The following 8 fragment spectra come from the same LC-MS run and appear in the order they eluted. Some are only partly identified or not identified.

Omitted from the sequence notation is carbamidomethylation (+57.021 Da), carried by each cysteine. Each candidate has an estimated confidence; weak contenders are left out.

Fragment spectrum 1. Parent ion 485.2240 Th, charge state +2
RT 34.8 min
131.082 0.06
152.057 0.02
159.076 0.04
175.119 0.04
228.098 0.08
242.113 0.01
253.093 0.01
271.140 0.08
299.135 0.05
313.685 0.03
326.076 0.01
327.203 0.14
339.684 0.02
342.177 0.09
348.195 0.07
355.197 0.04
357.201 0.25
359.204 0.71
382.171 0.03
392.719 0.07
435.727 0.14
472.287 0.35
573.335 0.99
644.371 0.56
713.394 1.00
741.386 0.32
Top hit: SAS[Phospho]ATLPSR (confident)
Modifications: phosphorylation on S3
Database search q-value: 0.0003
Fragment matches: a2 (131.082), b2 (159.076), y1 (175.119), b3-98 (228.098), b4-98 (299.135), y6-18^2 (313.685), b3 (326.076), y3-17 (342.177), y7-98^2 (357.201), y3 (359.204), y8-98^2 (392.719), y4 (472.287), y5 (573.335), y6 (644.371), y7-98 (713.394)

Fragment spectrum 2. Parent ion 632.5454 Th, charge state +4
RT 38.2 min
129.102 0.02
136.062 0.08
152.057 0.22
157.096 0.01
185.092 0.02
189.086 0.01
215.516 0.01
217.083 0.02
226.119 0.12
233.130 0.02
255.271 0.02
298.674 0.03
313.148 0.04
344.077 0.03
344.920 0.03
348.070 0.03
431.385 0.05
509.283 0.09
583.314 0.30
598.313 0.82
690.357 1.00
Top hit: DTLSNPQS[Phospho]PQPSPYNSPKPQHK (tentative); or DTLS[Phospho]NPQSPQPSPYNSPKPQHK (doubtful)
Fragment matches (top candidate): y1-18 (129.102), int PS-28 (157.096), int PS (185.092), a2 (189.086), b2 (217.083), int PQ (226.119), y4 (509.283), y10^2 (598.313), y12^2 (690.357)

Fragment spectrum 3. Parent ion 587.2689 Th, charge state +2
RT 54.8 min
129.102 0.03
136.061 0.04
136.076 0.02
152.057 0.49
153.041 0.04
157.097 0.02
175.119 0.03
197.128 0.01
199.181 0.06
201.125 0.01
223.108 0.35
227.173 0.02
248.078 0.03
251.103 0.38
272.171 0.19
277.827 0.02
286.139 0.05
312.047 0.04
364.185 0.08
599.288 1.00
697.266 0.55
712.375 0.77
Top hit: SYLLGNSS[Phospho]PR (fairly confident); or SYLLGNS[Phospho]SPR (doubtful)
Modifications: phosphorylation on S8
Fragment matches (top candidate): imm(Y) (136.076), y1 (175.119), a2 (223.108), b2 (251.103), y2 (272.171), b3 (364.185), y6-98 (599.288), y6 (697.266), y7-98 (712.375)

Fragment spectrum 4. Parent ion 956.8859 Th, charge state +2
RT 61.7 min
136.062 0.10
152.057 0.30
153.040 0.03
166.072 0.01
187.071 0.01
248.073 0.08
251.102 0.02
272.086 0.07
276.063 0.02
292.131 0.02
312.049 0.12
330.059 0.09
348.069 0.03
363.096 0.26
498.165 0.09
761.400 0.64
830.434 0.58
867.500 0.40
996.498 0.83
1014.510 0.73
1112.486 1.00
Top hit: SCDYQFPSS[Phospho]PSTDTLK (leaning); or SCDYQFPS[Phospho]SPSTDTLK (doubtful)
Fragment matches (top candidate): b2 (248.073), int CD (276.063), int YQ (292.131), b3 (363.096), y7 (761.400), y8-98 (830.434), y10-98 (1014.510), y10 (1112.486)

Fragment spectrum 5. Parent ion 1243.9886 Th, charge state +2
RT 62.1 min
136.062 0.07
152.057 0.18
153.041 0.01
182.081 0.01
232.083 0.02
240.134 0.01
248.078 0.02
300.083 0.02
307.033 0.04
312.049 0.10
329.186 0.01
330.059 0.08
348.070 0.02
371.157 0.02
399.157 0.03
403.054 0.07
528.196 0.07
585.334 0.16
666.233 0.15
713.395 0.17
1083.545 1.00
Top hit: KQSQIQNQQSS[Phospho]DLDS[Phospho]DVEDY (doubtful); or KQSQIQNQQS[Phospho]SDLDS[Phospho]DVEDY (doubtful); or KQSQIQNQQS[Phospho]S[Phospho]DLDSDVEDY (doubtful); or KQSQIQNQQSS[Phospho]DLDSDVEDY[Phospho] (doubtful)
Fragment matches (top candidate): y1 (182.081), b2-17 (240.134), b5 (585.334), b6 (713.395), b9 (1083.545)

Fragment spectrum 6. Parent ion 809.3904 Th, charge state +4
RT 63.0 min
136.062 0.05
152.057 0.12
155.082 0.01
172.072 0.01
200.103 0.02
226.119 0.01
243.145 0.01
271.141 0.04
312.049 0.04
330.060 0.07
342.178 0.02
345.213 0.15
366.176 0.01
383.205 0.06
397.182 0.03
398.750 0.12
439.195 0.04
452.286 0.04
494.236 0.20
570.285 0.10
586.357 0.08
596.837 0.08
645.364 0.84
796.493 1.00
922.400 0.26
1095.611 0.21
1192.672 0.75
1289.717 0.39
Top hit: GAAAADLLSSS[Phospho]PESQHGGTQPPGGGQPLLQPTK (tentative); or GAAAADLLS[Phospho]SSPESQHGGTQPPGGGQPLLQPTK (doubtful); or GAAAADLLSS[Phospho]SPESQHGGTQPPGGGQPLLQPTK (doubtful); or GAAAADLLSSSPES[Phospho]QHGGTQPPGGGQPLLQPTK (doubtful)
Fragment matches (top candidate): int PG (155.082), int GGG (172.072), b3 (200.103), int QP (226.119), a4 (243.145), b4 (271.141), b5 (342.178), y3 (345.213), int PPGGG (366.176), int PGGGQ (397.182), y7^2 (398.750), b6-18 (439.195), int QPLL (452.286), int PPGGGQ (494.236), b7 (570.285), y5 (586.357), y12^2 (596.837), y13^2 (645.364), y7 (796.493), y11 (1095.611), y12 (1192.672), y13 (1289.717)

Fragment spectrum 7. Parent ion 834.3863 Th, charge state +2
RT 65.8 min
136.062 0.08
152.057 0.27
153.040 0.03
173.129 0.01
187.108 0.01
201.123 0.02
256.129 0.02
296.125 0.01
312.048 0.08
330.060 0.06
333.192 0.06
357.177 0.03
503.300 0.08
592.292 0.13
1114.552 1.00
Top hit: VSSLS[Phospho]PEQEQGLWK (leaning); or VSS[Phospho]LSPEQEQGLWK (doubtful)
Fragment matches (top candidate): int SL-28 (173.129), b2 (187.108), int SL (201.123), b3-18 (256.129), y2 (333.192), y4 (503.300), y10-98^2 (592.292), y9 (1114.552)

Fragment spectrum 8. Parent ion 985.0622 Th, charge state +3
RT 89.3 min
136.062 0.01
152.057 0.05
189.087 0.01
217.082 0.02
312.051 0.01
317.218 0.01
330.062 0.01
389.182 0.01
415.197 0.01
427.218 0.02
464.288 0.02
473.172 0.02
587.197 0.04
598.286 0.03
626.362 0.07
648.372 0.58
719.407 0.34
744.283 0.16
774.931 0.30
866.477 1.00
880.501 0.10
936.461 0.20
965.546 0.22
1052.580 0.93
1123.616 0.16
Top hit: SEDDS[Phospho]AKFDS[Phospho]NEEDTASVFAPSFGLK (leaning); or S[Phospho]EDDSAKFDS[Phospho]NEEDTASVFAPSFGLK (doubtful)
Fragment matches (top candidate): a2 (189.087), b2 (217.082), y3 (317.218), int PSFG (389.182), y4 (464.288), b6-98 (587.197), y6 (648.372), y7 (719.407), y8 (866.477), y9 (965.546), y10 (1052.580), y11 (1123.616)

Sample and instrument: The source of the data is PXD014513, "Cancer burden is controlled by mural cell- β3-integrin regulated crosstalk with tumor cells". Source species: Mus musculus. Sample conditions: extract: TiO2 phosphopeptide enrichment. The protease used was trypsin. The experiment used Q Exactive Plus as its mass spectrometer.